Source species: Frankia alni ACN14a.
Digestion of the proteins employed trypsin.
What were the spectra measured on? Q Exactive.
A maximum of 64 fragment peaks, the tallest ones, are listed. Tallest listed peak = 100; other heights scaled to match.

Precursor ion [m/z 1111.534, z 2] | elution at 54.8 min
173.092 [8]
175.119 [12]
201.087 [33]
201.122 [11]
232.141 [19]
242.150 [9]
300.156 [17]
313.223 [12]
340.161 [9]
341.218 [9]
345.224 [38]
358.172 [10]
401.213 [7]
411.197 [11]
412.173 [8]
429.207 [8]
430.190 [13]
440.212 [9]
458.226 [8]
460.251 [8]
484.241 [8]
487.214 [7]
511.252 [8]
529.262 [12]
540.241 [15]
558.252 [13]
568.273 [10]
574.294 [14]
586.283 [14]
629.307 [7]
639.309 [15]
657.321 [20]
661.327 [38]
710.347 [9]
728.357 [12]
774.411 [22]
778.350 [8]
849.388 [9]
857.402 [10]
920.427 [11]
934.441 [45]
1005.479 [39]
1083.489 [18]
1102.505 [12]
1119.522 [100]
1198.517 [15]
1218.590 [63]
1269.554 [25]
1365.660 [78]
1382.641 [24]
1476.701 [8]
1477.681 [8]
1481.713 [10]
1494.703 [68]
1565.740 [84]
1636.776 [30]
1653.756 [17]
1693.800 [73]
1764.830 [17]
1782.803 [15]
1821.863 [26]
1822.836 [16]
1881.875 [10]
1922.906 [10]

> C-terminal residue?
Arginine (R)

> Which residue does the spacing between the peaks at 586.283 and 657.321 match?
Gap: 71.038 | Match: alanine (A) | Residue mass: 71.037

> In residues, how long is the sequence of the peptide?
22 residues long.

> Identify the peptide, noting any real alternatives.
- AEVTGAGAAEFVNAC(+57.02)LSNDLGR	0.99

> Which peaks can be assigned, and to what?
m/z 173.092: a2+
m/z 175.119: y1+
m/z 201.087: b2+
m/z 201.122: internal-VT
m/z 232.141: y2+
m/z 300.156: b3+
m/z 345.224: y3+
m/z 430.190: internal-LSND
m/z 440.212: b5-H2O+
m/z 458.226: b5+
m/z 460.251: y4+
m/z 511.252: b6-H2O+
m/z 529.262: b6+
m/z 568.273: b7-H2O+
m/z 574.294: y5+
m/z 586.283: b7+
m/z 639.309: b8-H2O+
m/z 657.321: b8+
m/z 661.327: y6+
m/z 710.347: b9-H2O+
m/z 728.357: b9+
m/z 774.411: y7+
m/z 857.402: b10+
m/z 934.441: y8+
m/z 1005.479: y9+
m/z 1119.522: y10+
m/z 1218.590: y11+
m/z 1365.660: y12+
m/z 1476.701: y13-H2O+
m/z 1477.681: y13-NH3+
m/z 1494.703: y13+
m/z 1565.740: y14+
m/z 1636.776: y15+
m/z 1693.800: y16+
m/z 1764.830: y17+
m/z 1821.863: y18+
m/z 1922.906: y19+

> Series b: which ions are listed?
b2, b3, b5, b6, b7, b8, b9 and b10.

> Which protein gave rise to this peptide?
Aminomethyltransferase (gcvT, Q0RFF6), residues 59 to 80.

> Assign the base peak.
The ion observed at m/z 1119.522 is y10+. It represents the last 10 residues (NACLSNDLGR), charge 1+.

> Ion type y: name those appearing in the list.
y1, y2, y3, y4, y5, y6, y7, y8, y9, y10, y11, y12, y13, y14, y15, y16, y17, y18 and y19.